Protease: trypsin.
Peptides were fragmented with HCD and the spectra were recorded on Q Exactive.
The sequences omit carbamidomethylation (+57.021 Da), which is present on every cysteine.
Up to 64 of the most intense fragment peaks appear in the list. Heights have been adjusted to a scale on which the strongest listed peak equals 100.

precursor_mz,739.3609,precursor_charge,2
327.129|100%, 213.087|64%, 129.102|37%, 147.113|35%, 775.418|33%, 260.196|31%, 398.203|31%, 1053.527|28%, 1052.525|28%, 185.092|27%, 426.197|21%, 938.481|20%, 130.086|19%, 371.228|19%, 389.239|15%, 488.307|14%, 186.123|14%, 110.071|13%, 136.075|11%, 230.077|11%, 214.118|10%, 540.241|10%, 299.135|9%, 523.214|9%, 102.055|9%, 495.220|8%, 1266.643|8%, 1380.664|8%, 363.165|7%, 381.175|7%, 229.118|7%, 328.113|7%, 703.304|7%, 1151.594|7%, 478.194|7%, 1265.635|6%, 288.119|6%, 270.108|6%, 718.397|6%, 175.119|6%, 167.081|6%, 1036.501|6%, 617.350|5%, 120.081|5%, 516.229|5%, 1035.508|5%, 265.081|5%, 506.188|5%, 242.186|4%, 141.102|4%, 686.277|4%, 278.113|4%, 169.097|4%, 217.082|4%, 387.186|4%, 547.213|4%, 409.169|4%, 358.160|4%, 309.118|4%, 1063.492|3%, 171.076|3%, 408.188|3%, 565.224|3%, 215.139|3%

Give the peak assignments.
  147.113 y1
  260.196 y2
  389.239 y3
  488.307 y4
  617.350 y5
  718.397 y6
  775.418 y7
  938.481 y8
  1052.525 y9
  1151.594 y10
  1265.635 y11
  1380.664 y12
  213.087 b2
  327.129 b3
  426.197 b4
  540.241 b5
  703.304 b6
  129.102 y1-H2O
  130.086 y1-NH3
  242.186 y2-H2O
  371.228 y3-H2O
  309.118 b3-H2O
  408.188 b4-H2O
  409.169 b4-NH3
  523.214 b5-NH3
  686.277 b6-NH3
  185.092 a2
  299.135 a3
  398.203 a4
  186.123 internal NV-CO
  214.118 internal NV
  229.118 internal EV
  230.077 internal DN
  270.108 internal GTE-H2O
  278.113 internal NY
  288.119 internal GTE
  358.160 internal EVE
  387.186 internal GTEV
  102.055 imm(E)
  136.075 imm(Y)
  1053.527 y9 iso1
  1266.643 y11 iso1

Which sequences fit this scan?
PDNVNYGTEVELK (high, 99%)